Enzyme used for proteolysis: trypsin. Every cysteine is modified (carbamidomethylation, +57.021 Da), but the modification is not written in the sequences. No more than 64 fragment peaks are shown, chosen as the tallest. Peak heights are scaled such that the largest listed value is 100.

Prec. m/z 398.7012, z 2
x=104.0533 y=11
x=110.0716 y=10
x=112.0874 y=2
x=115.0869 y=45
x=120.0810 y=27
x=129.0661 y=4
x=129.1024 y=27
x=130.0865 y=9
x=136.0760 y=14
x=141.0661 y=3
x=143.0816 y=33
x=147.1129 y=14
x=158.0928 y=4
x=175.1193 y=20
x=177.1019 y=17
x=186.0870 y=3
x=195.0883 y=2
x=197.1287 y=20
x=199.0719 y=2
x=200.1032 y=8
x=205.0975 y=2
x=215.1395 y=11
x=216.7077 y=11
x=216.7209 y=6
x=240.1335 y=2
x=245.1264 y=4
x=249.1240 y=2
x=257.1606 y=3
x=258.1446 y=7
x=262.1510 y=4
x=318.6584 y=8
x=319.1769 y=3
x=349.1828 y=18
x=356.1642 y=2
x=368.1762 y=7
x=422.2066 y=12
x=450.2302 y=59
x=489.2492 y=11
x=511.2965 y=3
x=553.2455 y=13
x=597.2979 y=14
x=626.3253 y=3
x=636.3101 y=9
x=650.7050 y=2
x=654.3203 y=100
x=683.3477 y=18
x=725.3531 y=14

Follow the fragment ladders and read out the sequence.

Neutral mass 795.388 Da (precursor m/z 398.7012, 2+).

y series, C-terminal residue first, counted from water plus a proton (19.018):
y1 175.1193: +156.1015 = R
y2 262.1510: +87.0317 = S
y3 349.1828: +87.0318 = S
y4 450.2302: +101.0474 = T
y5 597.2979: +147.0677 = F
y6 654.3203: +57.0224 = G
y7 725.3531: +71.0328 = A
From the last y ion to the intact peptide (MH+): 71.04 = A

b series, N-terminal residue first, counted from a proton (1.007):
b2 143.0816: +142.0743 = a gap consistent with A + A
b3 200.1032: +57.0216 = G

The assignment is AAGFTSSR, and calculation gives its mass as 795.388 Da.

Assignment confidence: confident, 99%
Ions assigned: imm. R-NH3 = 112.0874 | a2 = 115.0869 | imm. F = 120.0810 | AG internal = 129.0661 | b2 = 143.0816 | y1-NH3 = 158.0928 | y1 = 175.1193 | GF-CO internal = 177.1019 | b3 = 200.1032 | GF internal = 205.0975 | y2-NH3 = 245.1264 | FT internal = 249.1240 | y2 = 262.1510 | y6-H2O^2 = 318.6584 | y3 = 349.1828 | y4 = 450.2302 | y5 = 597.2979 | y6-H2O = 636.3101 | y6 = 654.3203 | y7 = 725.3531